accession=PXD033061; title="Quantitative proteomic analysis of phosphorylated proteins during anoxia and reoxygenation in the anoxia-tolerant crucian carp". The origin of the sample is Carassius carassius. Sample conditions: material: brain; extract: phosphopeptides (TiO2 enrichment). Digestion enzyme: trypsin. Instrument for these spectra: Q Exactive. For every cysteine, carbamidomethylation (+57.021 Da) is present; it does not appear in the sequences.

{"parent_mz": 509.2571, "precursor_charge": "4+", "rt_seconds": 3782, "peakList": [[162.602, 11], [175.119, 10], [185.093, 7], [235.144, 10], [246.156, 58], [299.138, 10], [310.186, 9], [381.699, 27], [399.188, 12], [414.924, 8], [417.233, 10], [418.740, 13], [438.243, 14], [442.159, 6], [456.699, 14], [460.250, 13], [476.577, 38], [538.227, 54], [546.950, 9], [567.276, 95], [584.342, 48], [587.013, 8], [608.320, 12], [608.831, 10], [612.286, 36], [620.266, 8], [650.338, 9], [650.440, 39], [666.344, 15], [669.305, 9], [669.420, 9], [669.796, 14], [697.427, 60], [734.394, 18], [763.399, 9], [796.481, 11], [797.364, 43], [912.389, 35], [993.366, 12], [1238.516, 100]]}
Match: DKLVGAIVYYDGQHNDAR (confident, 99%)
Matched intensity: 53%; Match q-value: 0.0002; Observed mass: 2032.999 Da
Ions assigned:
y1	175.119
y2	246.156
y5	612.286
y7	797.364
y7++	399.188
y8	912.389
y8++	456.699
y9++	538.227
y10	1238.516
y11++	669.305
b6	584.342
b7	697.427
b8	796.481
int(YYD)	442.159